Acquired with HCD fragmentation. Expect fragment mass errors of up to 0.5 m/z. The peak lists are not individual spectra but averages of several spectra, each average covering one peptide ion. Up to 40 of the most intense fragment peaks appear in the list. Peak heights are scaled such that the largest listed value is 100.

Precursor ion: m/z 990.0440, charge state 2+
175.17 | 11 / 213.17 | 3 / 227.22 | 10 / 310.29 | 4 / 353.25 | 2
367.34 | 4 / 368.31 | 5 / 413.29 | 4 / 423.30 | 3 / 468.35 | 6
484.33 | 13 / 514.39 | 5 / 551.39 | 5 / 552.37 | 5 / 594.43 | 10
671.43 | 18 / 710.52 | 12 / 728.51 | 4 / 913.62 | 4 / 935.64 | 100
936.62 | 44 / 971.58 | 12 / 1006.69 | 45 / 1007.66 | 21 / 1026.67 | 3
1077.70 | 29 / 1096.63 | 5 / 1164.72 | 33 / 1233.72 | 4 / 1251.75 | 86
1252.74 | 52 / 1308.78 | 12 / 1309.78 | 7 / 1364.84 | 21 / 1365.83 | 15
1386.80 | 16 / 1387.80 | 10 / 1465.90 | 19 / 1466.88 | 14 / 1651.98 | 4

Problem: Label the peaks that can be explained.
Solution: 175.17 y1+ +R, 484.33 y4+ +VPI, 935.64 y8+, 1006.69 y9+ +A, 1077.70 y10+ +A, 1164.72 y11+ +S, 1251.75 y12+ +S, 1364.84 y13+ +I, 1465.90 y14+ +T, 1651.98 y16+ +GE, 227.22 b2+ +LL, 514.39 b5+ +TGE, 728.51 b7+ +TI, 1233.72 y12-H2O+, 310.29 b3-H2O+, 1026.67 b11-H2O+, 710.52 y6+ or b7-H2O+, 936.62 y8+ isotope, 1007.66 y9+ isotope, 1252.74 y12+ isotope, 1365.83 y13+ isotope, 1466.88 y14+ isotope

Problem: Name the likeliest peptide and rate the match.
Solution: LLTGETISSAAPQEPVPIR (0.98)

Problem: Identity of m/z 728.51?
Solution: Assignment for m/z 728.51: b7+, i.e. the first 7 residues (LLTGETI), charge 1+.

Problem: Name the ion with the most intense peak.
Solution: The peak at m/z 935.64 is y8+: the last 8 residues (PQEPVPIR), charge 1+.

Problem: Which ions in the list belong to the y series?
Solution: y1, y4, y8, y9, y10, y11, y12, y13, y14 and y16.